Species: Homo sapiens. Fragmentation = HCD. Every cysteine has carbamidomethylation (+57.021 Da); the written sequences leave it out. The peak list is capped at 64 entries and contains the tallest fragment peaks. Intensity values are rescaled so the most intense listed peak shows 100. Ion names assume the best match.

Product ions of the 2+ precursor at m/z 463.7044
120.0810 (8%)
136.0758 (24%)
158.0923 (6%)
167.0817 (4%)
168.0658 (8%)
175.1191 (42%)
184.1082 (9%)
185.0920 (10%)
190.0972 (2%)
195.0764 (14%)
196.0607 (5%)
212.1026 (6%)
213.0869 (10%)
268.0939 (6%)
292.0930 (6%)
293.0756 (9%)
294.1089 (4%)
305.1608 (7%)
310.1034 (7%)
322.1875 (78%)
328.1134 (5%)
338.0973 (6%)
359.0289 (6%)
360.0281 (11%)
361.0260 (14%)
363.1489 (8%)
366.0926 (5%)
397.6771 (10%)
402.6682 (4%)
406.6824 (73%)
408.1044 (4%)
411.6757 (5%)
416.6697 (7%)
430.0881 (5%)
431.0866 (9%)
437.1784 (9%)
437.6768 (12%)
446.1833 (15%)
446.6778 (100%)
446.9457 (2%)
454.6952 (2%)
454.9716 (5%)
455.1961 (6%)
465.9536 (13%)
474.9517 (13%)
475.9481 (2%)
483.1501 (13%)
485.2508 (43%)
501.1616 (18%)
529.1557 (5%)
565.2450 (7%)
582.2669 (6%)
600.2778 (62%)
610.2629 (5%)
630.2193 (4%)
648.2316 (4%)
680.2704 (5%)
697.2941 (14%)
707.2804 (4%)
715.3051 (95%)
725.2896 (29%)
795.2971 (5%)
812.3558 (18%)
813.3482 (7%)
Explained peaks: 175.1191 is y1 +R, 322.1875 is y2 +F, 485.2508 is y3 +Y, 600.2778 is y4 +D, 715.3051 is y5 +D, 812.3558 is y6 +P, 406.6824 is y6^2, 212.1026 is b2 +NP, 158.0923 is y1-NH3, 305.1608 is y2-NH3, 582.2669 is y4-H2O, 697.2941 is y5-H2O, 397.6771 is y6-H2O^2, 195.0764 is b2-NH3, 310.1034 is b3-NH3, 184.1082 is a2, 454.6952 is parent-H2O^2, 185.0920 is internal-PD-CO, 213.0869 is internal-PD, 328.1134 is internal-PDD, 120.0810 is immonium F, 136.0758 is immonium Y
Peptide candidates:
* NPDDYFR	0.99
Elemental formula: C41H55N11O14
Calculated mass: 925.3930 Da
Matched intensity: 57%
Bond coverage: 6 of 6
From protein: Synaptotagmin-17 (SYT17, Q9BSW7)
Location: 149-155
Protein's organism: Homo sapiens
Precursor neutral mass: 925.394 Da